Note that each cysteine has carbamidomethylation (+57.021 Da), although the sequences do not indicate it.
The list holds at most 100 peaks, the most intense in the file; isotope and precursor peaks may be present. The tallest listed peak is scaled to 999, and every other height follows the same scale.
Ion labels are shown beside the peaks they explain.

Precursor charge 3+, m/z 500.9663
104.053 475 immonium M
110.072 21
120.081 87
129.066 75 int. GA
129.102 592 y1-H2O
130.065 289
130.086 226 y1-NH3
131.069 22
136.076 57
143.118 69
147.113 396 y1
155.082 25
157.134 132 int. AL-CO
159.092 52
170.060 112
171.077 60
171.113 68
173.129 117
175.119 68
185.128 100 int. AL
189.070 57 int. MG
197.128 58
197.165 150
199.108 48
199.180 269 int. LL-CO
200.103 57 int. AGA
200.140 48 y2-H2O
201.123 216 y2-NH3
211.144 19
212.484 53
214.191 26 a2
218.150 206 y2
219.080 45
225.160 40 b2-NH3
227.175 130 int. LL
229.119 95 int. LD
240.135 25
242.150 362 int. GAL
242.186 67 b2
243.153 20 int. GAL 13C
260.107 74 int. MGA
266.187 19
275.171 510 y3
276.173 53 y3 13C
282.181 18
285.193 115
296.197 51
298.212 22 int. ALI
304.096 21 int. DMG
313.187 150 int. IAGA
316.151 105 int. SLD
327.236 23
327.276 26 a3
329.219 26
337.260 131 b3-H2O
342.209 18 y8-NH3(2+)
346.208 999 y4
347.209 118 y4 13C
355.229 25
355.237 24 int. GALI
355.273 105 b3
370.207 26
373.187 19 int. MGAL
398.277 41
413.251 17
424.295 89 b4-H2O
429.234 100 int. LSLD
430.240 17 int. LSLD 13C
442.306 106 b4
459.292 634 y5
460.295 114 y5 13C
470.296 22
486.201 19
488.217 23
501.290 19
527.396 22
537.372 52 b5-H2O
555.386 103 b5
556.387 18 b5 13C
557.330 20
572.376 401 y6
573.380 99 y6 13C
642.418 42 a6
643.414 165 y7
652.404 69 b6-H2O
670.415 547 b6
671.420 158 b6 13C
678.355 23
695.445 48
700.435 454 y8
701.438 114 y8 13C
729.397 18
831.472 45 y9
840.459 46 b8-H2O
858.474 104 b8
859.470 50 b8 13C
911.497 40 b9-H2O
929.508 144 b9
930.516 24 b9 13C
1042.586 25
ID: KLLSLDMGALIAGAK
Reliability: 99%
Modified residues: none; Theoretical neutral mass: 1499.8745 Da; Error: +1.7 ppm; Matched intensity: 83%; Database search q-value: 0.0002; From protein: Chaperone protein ClpB (clpB, N0BHX2); Observed mass: 1499.877 Da

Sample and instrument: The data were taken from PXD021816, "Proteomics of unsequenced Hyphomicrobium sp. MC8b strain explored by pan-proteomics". The material is from Hyphomicrobium sp. MC8b. Cleavage enzyme: trypsin. The experiment used Q Exactive HF as its mass spectrometer.